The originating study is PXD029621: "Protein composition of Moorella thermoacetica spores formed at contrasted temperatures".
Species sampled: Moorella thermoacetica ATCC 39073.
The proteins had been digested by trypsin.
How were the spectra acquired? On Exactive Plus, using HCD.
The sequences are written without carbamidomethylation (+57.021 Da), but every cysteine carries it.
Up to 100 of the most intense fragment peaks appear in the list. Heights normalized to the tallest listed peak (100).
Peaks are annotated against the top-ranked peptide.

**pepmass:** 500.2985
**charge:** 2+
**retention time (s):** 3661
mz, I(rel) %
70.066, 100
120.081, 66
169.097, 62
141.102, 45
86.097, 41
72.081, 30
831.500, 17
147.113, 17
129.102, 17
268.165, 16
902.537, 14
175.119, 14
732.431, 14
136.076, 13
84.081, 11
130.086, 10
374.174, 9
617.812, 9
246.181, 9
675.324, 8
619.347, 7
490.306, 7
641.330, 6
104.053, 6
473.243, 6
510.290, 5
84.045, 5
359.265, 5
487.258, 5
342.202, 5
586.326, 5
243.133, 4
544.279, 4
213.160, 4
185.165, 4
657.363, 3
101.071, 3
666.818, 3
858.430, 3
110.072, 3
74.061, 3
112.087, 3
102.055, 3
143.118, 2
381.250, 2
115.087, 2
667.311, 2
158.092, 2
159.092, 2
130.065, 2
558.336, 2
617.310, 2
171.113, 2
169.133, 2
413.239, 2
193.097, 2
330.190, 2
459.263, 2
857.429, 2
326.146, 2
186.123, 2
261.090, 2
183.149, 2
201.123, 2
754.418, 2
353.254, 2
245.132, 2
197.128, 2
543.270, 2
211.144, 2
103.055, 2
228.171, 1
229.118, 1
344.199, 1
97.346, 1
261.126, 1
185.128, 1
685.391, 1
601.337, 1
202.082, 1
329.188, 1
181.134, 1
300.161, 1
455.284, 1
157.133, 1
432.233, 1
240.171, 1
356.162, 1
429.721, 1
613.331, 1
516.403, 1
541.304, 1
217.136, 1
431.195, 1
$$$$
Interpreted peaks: 70.066 (imm. P), 169.097 (b2), 141.102 (a2), 86.097 (imm. L/I), 72.081 (imm. V), 831.500 (y7), 147.113 (y1), 129.102 (y1-H2O), 268.165 (b3), 902.537 (y8), 732.431 (y6), 84.081 (imm. K-NH3), 130.086 (y1-NH3), 374.174 (int(LEM)), 246.181 (y2), 619.347 (y5), 490.306 (y4), 641.330 (b6), 104.053 (imm. M), 473.243 (int(VLEM)), 510.290 (b5), 84.045 (imm. E-H2O), 359.265 (y3), 487.258 (int(LEML)), 342.202 (int(VLE)), 243.133 (int(LE)), 213.160 (int(VL)), 185.165 (int(VL-CO)), 102.055 (imm. E), 143.118 (int(AV-CO)), 381.250 (b4), 171.113 (int(AV)), 413.239 (int(AVLE)), 261.090 (int(EM)), 754.418 (b7), 353.254 (a4), 245.132 (int(ML)), 228.171 (y2-H2O), 344.199 (int(MLV)), 601.337 (y5-H2O), 240.171 (a3), 356.162 (int(LEM-H2O)), 217.136 (int(ML-CO))
Shortlist:
#1 PAVLEMLVK (confident)
PTMs: none; Molecular formula: C46H82N10O12S; Calculated monoisotopic mass: 998.5834 Da; Error: -1.0 ppm; Bond coverage: 8 of 8; Neutral mass: 998.582 Da; Specificity: one end was not made by the enzyme